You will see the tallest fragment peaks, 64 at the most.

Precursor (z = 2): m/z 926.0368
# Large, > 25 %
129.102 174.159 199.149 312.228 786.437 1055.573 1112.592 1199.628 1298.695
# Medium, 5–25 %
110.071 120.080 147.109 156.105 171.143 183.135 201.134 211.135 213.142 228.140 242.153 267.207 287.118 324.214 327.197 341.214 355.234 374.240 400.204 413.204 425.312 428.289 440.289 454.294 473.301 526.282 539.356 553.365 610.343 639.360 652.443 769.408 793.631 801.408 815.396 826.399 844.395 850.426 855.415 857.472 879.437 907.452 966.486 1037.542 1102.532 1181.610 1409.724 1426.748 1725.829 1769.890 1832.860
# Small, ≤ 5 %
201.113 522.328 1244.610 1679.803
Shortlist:
#1 VVLIQVSGPTAPTDVNIK	99%
Elemental formula: C83H143N21O26
Theoretical neutral mass: 1850.0513 Da
Mass error: +4.2 ppm
Explained intensity: 55%
Order not shown by the fragments: V1-L3, P9-T10, P12-V15, N16-K18
Peak labels: 374.240 y3+ | 786.437 y7+ | 857.472 y8+ | 1055.573 y10+ | 1112.592 y11+ | 1199.628 y12+ | 1298.695 y13+ | 1426.748 y14+ | 312.228 b3+ | 425.312 b4+ | 553.365 b5+ | 652.443 b6+ | 129.102 y1-H2O+ | 769.408 y7-NH3+ | 1181.610 y12-H2O+ | 1409.724 y14-NH3+ | 355.234 int. LIQ | 413.204 int. PTDV

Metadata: Digestion enzyme: trypsin.